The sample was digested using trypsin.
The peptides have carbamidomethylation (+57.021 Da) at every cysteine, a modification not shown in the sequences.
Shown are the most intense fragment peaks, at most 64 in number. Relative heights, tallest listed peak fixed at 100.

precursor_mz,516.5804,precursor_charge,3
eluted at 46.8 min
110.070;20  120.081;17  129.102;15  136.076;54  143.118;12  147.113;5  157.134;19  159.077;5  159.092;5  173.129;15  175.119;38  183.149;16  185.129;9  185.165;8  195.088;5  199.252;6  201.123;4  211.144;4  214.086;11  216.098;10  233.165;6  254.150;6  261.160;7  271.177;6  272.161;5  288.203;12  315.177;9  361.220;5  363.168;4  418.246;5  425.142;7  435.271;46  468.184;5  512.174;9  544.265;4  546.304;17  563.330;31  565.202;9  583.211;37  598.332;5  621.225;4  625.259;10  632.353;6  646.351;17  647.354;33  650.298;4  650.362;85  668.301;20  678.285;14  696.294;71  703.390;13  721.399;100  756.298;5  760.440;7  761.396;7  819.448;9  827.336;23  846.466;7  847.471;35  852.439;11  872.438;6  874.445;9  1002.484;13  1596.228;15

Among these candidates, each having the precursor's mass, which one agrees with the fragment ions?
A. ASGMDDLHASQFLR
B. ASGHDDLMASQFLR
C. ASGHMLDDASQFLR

Option B. The b and y ions that match come to 9 for A, 13 for B and 9 for C.

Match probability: 99%
Fragment ions:
- y6+, 721.399
- y5+, 650.362
- b7+, 696.294
- y3+, 435.271
- y1+, 175.119
- b6+, 583.211
- y4+, 563.330
- b8+, 827.336
- imm H, 110.070
- a7+, 668.301
- imm F, 120.081
- y4-NH3+, 546.304
- b7-H2O+, 678.285
- y6-H2O+, 703.390
- y2+, 288.203
- y7+, 852.439
- b3+, 216.098
- b6-H2O+, 565.202
- int. FL, 261.160
- int. GHDD, 425.142
- y2-NH3+, 271.177
- y5-H2O+, 632.353
- int. FL-CO, 233.165
- b5+, 468.184
- y3-NH3+, 418.246
- b2+, 159.077
- int. GH, 195.088
- int. SQF, 363.168
Likely also present: ALSIGIDSVR (2+), giving b2+ 185.129, b3+ 272.161, y3+ 361.220, y6+ 646.351, y8+ 846.466